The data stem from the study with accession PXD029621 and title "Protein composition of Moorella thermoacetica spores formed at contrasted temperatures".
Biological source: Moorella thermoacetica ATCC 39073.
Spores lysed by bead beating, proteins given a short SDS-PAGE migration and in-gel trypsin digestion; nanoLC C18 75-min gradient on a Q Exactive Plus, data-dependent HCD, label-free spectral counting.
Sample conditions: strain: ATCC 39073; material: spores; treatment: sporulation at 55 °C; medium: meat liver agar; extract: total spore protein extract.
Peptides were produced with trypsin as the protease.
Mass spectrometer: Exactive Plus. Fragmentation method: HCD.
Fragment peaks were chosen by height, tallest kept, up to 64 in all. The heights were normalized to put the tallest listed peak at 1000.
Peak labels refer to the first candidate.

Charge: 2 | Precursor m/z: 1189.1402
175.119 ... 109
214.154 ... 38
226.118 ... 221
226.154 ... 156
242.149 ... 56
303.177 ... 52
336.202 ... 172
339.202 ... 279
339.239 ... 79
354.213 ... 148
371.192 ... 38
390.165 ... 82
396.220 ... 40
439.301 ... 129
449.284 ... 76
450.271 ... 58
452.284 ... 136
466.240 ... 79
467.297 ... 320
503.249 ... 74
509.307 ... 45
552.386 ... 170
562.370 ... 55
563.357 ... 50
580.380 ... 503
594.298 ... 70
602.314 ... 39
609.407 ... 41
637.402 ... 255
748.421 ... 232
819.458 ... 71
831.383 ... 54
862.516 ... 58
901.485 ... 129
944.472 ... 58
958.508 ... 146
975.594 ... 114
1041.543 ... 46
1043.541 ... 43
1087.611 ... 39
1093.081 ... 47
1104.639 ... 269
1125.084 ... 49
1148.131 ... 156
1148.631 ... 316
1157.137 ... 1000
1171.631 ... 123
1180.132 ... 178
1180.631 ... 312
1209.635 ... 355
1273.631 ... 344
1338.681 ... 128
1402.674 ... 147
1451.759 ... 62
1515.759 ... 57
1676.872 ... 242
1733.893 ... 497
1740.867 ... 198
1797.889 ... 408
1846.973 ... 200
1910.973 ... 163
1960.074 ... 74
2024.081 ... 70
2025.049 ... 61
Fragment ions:
- y1 +R, 175.119
- y2 +Q, 303.177
- y3 +Y, 466.240
- y4 +Q, 594.298
- y7 +PPL, 901.485
- y8 +G, 958.508
- y11 +PAM(ox), 1273.631
- y12 +E, 1402.674
- y13 +I, 1515.759
- y15 +PQ, 1740.867
- y16 +G, 1797.889
- y17 +I, 1910.973
- y20++ +PQI, 1125.084
- b2 +KP, 226.154
- b3 +Q, 354.213
- b4 +I, 467.297
- b5 +I, 580.380
- b6 +G, 637.402
- b8 +PQ, 862.516
- b9 +I, 975.594
- b10 +E, 1104.639
- y9-CH4SO, 1041.543
- y11-CH4SO, 1209.635
- y12-CH4SO, 1338.681
- y13-CH4SO, 1451.759
- y15-CH4SO, 1676.872
- y16-CH4SO, 1733.893
- y17-CH4SO, 1846.973
- b3-H2O, 336.202
- b4-H2O, 449.284
- b4-NH3, 450.271
- b5-H2O, 562.370
- b5-NH3, 563.357
- b10-NH3, 1087.611
- b20-H2O++, 1093.081
- a4, 439.301
- a5, 552.386
- a6, 609.407
- precursor-CH4SO++, 1157.137
- precursor-H2O++, 1180.132
- precursor-NH3++, 1180.631
- internal-QI-CO, 214.154
- internal-PQ, 226.118
- internal-QI, 242.149
- internal-PQI, 339.202
- internal-QIE, 371.192
- internal-IGPQ, 396.220
- internal-PQII, 452.284
- internal-PQIIG, 509.307
Plausible peptides:
* KPQIIGPQIEPAM(ox)GPPLQYQR (prob. 99%)
Modifications: oxidation on M13
Monoisotopic mass: 2376.2624 Da
Error: +1.5 ppm
Precursor neutral mass: 2376.266 Da
Residues whose order the peaks leave open: P7-Q8, P11-M13, P15-L17